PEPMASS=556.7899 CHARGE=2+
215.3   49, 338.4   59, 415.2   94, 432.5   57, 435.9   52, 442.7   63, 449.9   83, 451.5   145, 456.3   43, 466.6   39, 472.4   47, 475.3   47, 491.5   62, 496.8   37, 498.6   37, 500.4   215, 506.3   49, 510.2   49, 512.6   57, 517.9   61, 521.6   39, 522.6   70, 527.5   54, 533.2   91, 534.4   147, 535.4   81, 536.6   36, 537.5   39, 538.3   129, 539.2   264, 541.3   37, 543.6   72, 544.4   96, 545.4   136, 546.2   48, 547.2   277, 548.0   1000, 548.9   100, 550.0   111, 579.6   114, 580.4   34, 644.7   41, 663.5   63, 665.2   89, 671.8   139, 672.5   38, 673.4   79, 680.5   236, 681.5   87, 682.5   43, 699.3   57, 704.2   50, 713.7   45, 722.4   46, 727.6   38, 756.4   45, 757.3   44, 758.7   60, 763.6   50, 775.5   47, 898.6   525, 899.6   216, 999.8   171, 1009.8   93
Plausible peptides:
1. LTW[Dioxidation]TQLYR: strong, 90%
Calculated mass: 1111.5662 Da
Error: -0.9 ppm
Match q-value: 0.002
Protein's organism: Selaginella moellendorffii
Measured neutral mass: 1111.565 Da
Explained peaks: 215.3: b(2)+ | 338.4: y(2)+ | 415.2: b(3)-H2O+ | 449.9: y(6)++ | 451.5: y(3)+ | 500.4: y(7)++ | 534.4: b(4)+ | 548.0: prec-H2O++ | 579.6: y(4)+ | 580.4: y(4)+ isotope | 663.5: y(5)-NH3+ | 680.5: y(5)+ | 681.5: y(5)+ isotope | 758.7: b(6)-NH3+ | 775.5: b(6)+ | 898.6: y(6)+ | 899.6: y(6)+ isotope | 999.8: y(7)+

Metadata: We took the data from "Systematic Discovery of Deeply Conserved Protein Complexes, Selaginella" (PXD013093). Taxonomy: Selaginella moellendorffii. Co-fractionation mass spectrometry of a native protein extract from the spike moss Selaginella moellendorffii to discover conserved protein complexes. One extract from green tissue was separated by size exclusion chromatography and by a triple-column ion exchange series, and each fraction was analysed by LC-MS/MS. Sample details: run type: fraction series; material: green tissue; extract: native protein extract, size exclusion chromatography; fraction: SEC fraction 03. enzyme=trypsin. The experiment used Orbitrap Fusion Lumos as its mass spectrometer. Expect fragment mass errors of up to 0.5 m/z.